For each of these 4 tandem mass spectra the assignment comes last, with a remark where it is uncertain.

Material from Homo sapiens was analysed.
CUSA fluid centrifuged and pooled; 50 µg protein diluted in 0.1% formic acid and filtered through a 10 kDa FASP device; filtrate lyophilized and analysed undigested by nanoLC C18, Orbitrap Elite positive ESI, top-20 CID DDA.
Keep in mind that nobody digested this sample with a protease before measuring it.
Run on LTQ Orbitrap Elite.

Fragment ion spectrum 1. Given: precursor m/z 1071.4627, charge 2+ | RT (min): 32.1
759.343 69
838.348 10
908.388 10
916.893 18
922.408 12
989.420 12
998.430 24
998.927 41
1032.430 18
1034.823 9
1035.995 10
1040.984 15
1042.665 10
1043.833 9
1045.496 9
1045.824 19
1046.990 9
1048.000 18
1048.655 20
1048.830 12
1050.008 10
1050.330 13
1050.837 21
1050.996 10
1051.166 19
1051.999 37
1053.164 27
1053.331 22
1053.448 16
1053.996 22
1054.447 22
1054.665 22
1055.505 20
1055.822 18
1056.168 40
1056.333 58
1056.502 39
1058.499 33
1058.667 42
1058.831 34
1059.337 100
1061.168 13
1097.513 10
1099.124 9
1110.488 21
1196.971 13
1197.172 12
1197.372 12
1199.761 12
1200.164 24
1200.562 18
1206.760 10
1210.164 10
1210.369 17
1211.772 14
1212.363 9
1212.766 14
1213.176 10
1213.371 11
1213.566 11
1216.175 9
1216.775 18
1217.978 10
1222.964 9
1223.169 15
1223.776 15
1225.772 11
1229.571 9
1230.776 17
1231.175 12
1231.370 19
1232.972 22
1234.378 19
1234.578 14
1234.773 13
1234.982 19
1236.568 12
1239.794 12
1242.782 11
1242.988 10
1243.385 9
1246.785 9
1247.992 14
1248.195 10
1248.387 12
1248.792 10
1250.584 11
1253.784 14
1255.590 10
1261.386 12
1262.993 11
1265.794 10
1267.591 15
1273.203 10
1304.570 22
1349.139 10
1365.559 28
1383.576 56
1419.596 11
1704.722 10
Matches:
  LTTDEYDGHSTYPSHQYQ: 0.90
Neutral mass: 2140.911 Da
Peak labels:
mz,ion
759.343,y6
1383.576,b12
998.927,b17++ iso1
1365.559,b12-H2O
998.430,b17++
1304.570,y11
1110.488,y9
916.893,b16++
1032.430,b9
989.420,b17-H2O++
922.408,y7
1419.596,y12
838.348,b7
1704.722,b15

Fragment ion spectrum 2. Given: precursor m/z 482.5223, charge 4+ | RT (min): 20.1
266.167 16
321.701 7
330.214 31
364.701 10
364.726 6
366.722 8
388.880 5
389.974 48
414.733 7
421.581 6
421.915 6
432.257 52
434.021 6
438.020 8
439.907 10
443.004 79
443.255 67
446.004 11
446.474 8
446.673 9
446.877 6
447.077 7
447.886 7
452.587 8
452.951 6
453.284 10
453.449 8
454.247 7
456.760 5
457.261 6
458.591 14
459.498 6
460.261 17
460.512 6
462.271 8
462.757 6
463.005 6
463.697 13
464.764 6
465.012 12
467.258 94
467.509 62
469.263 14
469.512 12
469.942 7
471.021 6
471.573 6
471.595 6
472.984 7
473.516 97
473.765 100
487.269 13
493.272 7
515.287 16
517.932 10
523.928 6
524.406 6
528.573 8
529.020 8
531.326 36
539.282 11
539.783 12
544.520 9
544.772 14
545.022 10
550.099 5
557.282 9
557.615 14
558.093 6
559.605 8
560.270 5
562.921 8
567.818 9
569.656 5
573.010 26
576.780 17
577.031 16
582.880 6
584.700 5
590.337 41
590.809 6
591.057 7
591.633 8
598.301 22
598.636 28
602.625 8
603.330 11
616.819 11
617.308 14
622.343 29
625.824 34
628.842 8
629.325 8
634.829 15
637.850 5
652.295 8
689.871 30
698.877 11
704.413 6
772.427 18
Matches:
  ASPKPAGLKESSDKVSRVA: 0.90
Neutral mass: 1926.060 Da
Peak labels:
mz,ion
443.004,y17++++
443.255,y17++++ iso1
432.257,y4
590.337,y17+++
531.326,y5
625.824,b13-H2O++
330.214,y6++
689.871,b14-H2O++
772.427,y15++
515.287,y15+++
266.167,y5++
634.829,b13++
465.012,y18++++ iso1
539.783,y10++ iso1
539.282,y10++
603.330,y11++
698.877,b14++
321.701,y6-NH3++
464.764,y18++++
704.413,b8-H2O

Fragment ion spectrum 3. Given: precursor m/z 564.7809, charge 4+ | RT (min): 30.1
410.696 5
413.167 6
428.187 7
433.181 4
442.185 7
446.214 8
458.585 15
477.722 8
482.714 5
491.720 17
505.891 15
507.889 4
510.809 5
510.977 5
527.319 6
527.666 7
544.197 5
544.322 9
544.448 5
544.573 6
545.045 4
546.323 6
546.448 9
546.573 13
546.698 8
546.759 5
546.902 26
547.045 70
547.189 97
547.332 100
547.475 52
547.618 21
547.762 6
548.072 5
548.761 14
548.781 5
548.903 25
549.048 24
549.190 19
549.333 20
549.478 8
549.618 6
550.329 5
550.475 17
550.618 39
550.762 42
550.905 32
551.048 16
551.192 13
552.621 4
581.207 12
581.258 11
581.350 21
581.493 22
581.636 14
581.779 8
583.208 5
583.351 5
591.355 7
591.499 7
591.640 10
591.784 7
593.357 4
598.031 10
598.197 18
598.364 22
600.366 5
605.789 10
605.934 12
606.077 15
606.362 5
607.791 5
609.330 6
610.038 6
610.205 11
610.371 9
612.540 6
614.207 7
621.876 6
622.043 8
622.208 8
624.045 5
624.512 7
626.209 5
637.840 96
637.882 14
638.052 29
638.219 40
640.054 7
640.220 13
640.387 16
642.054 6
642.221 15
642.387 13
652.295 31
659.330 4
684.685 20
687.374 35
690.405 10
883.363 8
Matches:
  GM(+15.99)GQKDSYVGDEAQSKRGILT: 0.60
  anything else: 0.40
Neutral mass: 2255.094 Da
Peak labels:
mz,ion
637.840,y12++
687.374,y13++
684.685,y19+++
491.720,b9++
458.585,y13+++
883.363,b8
442.185,b8++
609.330,y11++
482.714,b9-H2O++
548.781,p-CH4SO++++
433.181,b8-H2O++

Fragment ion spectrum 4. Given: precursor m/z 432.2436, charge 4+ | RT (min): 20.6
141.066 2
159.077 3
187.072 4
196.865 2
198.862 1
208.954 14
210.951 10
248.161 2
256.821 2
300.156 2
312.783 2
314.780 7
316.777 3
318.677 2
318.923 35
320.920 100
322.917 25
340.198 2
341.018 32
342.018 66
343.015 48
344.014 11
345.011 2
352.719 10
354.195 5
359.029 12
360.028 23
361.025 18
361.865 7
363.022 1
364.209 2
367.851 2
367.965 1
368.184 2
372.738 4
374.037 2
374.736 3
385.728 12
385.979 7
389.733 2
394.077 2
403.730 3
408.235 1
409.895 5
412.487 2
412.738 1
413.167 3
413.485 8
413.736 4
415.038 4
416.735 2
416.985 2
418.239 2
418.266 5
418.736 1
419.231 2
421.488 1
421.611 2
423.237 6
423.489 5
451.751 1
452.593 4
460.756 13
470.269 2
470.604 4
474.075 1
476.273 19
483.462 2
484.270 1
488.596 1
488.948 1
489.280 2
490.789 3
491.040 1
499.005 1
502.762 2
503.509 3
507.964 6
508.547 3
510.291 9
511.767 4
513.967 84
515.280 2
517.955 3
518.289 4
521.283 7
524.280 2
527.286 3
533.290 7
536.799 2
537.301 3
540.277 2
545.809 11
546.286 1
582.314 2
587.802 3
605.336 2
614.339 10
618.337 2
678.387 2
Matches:
  GELAKHAVSEGTKAVTK: 0.99
Neutral mass: 1724.945 Da
Peak labels:
mz,ion
513.967,y15+++
476.273,y14+++
460.756,y9++
385.728,y15++++
545.809,y11++
614.339,y12++
352.719,y7++
510.291,y10++
385.979,y15++++ iso1
409.895,y12+++
418.266,y4
354.195,b7++
511.767,b10++
452.593,y13+++
187.072,b2
537.301,y11-NH3++
159.077,a2
527.286,b16+++
403.730,b8++
618.337,b6-H2O
318.677,b6++
536.799,y11-H2O++
678.387,y13++
248.161,y2
364.209,y11+++
605.336,y12-H2O++
540.277,b11++
300.156,b3
502.762,b10-H2O++
408.235,y8-H2O++
451.751,y9-H2O++